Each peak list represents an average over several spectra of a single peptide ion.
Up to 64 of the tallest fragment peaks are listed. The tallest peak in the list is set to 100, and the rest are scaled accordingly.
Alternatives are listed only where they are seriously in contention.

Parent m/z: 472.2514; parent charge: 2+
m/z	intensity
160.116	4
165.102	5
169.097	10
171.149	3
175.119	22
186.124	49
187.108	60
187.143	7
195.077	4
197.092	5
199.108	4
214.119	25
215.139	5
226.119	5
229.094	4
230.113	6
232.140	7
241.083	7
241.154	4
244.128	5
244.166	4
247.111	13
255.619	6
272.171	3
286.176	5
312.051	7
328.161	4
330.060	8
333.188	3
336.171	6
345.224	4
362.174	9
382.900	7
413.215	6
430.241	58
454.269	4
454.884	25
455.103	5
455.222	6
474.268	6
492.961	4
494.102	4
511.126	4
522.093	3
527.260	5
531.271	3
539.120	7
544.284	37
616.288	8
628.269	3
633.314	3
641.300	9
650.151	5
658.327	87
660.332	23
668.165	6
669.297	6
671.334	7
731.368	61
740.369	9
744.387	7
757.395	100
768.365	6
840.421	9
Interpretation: SVVNNPTGR
P(correct): 0.99
Chemical formula: C38H66N14O14
Matched intensity: 59%
Bond coverage: 7 of 8
Protein: Stationary-phase-induced ribosome-associated protein (sra, P68191)
Position in protein: 31-39
Organism: Escherichia coli
Interpreted peaks:
757.395 → y7
658.327 → y6
187.108 → b2
430.241 → y4
186.124 → internal-VN-28
544.284 → y5
214.119 → internal-VN
175.119 → y1
169.097 → b2-18
740.369 → y7-17
641.300 → y6-17
232.140 → y2
413.215 → y4-17
286.176 → b3
527.260 → y5-17
328.161 → internal-VNN
199.108 → internal-PT
229.094 → internal-NN
333.188 → y3

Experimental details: The sample under study is from Escherichia coli. Fragmentation used: HCD.